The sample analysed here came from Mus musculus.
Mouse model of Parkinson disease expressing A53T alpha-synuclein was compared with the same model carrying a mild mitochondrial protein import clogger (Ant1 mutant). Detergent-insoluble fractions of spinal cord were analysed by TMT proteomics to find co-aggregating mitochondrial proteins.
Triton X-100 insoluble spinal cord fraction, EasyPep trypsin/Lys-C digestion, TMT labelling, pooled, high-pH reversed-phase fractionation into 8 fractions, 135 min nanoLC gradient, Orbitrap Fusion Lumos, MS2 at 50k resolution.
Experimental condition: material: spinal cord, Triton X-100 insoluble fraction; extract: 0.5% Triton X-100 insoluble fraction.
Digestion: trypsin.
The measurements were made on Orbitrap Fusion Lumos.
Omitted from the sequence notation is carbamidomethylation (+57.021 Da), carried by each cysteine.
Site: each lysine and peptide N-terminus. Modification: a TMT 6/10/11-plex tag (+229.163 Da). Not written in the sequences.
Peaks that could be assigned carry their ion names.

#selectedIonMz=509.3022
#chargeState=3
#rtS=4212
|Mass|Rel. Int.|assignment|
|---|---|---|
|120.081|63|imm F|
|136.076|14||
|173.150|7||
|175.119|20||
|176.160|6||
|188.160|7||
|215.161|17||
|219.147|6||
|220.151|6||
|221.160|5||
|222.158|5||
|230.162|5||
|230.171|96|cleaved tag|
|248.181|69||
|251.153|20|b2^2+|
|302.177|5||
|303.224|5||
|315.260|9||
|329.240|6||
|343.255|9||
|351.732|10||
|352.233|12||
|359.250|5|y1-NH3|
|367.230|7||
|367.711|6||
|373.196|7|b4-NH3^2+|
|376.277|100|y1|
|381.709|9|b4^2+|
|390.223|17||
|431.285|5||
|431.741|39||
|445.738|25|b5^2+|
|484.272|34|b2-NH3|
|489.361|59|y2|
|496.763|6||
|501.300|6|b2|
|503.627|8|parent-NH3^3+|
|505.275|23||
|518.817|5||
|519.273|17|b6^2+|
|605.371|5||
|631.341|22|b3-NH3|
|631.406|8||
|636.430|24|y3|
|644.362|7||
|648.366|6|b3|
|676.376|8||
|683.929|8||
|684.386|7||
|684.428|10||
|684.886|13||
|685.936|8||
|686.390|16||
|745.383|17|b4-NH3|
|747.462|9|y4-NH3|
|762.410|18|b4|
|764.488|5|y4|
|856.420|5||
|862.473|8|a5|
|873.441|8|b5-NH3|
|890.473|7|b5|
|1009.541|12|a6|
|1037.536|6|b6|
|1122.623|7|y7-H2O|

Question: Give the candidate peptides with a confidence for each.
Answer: {"RDFNQFIK": "99%"}

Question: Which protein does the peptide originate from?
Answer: SWI/SNF-related matrix-associated actin-dependent regulator of chromatin subfamily A member 5 (Smarca5, Q91ZW3), residues 847 to 854 (shared; other genes: 1).

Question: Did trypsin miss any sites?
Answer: Yes; the enzyme missed 1, after R1.